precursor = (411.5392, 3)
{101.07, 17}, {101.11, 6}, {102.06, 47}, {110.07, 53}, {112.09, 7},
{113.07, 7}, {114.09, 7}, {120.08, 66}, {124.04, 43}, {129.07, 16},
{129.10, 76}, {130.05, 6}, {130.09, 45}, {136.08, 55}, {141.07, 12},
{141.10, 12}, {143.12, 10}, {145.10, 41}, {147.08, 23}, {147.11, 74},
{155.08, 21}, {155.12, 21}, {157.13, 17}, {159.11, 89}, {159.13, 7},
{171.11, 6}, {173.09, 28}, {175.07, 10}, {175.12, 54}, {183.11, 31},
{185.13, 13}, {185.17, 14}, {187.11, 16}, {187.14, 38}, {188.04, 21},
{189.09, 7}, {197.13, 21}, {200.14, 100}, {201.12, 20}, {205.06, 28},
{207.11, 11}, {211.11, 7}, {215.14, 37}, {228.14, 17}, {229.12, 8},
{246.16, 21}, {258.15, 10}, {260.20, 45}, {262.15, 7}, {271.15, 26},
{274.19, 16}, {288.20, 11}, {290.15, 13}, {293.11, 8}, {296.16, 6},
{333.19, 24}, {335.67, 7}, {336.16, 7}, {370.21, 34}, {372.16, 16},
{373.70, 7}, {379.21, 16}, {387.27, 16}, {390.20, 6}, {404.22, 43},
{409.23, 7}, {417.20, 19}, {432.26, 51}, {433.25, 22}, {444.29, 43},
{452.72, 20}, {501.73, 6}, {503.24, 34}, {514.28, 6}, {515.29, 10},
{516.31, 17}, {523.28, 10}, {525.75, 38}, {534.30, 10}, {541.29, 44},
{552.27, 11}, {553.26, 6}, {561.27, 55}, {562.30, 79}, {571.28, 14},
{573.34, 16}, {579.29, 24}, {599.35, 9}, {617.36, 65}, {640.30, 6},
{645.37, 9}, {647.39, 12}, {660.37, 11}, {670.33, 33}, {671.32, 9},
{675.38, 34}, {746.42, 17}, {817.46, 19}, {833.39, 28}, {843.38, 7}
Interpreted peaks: y1 +R = 175.12, y2 +S = 262.15, y3 +A = 333.19, y4 +A = 404.22, y5 +H = 541.29, y5^2+ = 271.15, y6 +E = 670.33, y6^2+ = 335.67, y7 +Y = 833.39, y7^2+ = 417.20, y8^2+ +A = 452.72, y9^2+ +T = 503.24, b2 +NL = 228.14, b2-17 = 211.11, a2 = 200.14, immonium E = 102.06, immonium H = 110.07, immonium R-17 = 112.09, immonium Y = 136.08
Best hit: NLTAYEHAASR [0.99]
Modified residues: none
Monoisotopic mass: 1231.5945 Da
Observed mass: 1231.596 Da

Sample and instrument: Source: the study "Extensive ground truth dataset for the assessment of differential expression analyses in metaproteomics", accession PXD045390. The enzyme used for digestion was trypsin. Acquired on Orbitrap Exploris 480 with HCD.